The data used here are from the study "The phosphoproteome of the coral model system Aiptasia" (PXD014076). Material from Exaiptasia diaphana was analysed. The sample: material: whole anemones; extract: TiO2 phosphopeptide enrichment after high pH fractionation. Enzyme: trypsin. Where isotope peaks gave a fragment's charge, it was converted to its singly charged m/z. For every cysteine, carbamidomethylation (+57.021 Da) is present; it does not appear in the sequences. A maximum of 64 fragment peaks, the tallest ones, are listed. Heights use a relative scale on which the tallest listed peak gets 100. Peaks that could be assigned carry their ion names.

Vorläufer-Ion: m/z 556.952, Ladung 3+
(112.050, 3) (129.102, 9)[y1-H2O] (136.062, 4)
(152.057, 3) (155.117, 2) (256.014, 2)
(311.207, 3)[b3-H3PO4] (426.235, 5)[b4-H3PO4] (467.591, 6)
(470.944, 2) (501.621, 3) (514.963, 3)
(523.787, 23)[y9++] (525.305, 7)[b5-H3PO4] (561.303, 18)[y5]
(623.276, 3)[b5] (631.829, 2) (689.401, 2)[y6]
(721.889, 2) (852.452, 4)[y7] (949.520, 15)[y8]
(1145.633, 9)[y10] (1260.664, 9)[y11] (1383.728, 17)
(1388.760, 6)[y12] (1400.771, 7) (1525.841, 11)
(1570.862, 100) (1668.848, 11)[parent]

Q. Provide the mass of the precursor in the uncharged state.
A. Take the m/z, subtract 1.00728, multiply what remains by 3, and you get 1667.834 Da.

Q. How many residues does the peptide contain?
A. It contains 14 residues.

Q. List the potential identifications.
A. {"S[Phospho]LKDVPPYKPYGPK": "99%"}